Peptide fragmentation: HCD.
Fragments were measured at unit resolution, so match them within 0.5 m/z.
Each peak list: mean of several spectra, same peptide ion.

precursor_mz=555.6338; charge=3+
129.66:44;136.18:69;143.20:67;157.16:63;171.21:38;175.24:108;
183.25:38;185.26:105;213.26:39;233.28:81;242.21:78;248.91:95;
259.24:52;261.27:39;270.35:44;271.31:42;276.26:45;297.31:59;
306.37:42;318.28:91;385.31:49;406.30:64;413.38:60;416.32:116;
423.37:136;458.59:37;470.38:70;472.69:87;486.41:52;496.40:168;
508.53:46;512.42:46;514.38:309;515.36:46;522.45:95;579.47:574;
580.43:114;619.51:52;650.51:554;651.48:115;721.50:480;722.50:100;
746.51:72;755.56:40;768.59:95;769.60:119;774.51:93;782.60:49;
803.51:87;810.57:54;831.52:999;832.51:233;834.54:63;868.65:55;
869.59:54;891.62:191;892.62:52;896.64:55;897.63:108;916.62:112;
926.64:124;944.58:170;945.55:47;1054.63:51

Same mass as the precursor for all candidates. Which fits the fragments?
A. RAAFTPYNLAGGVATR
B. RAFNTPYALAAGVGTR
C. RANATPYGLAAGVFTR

C: RANATPYGLAAGVFTR.

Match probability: 0.99
Annotation: 136.18 (immonium Y), 175.24 (y1), 259.24 (y2-NH3), 276.26 (y2), 306.37 (b6²⁺), 385.31 (a4), 406.30 (y3-NH3), 413.38 (b4), 416.32 (b8²⁺), 423.37 (y3), 472.69 (b9²⁺), 486.41 (a5), 496.40 (b5-H2O), 508.53 (b10²⁺), 514.38 (b5), 515.36 (b5 13C), 522.45 (y4), 579.47 (y5), 580.43 (y5 13C), 650.51 (y6), 651.48 (y6 13C), 721.50 (y7), 722.50 (y7 13C), 774.51 (b7), 831.52 (b8), 832.51 (b8 13C), 834.54 (y8), 891.62 (y9), 892.62 (y9 13C), 926.64 (b9-H2O), 944.58 (b9), 945.55 (b9 13C), 1054.63 (y10)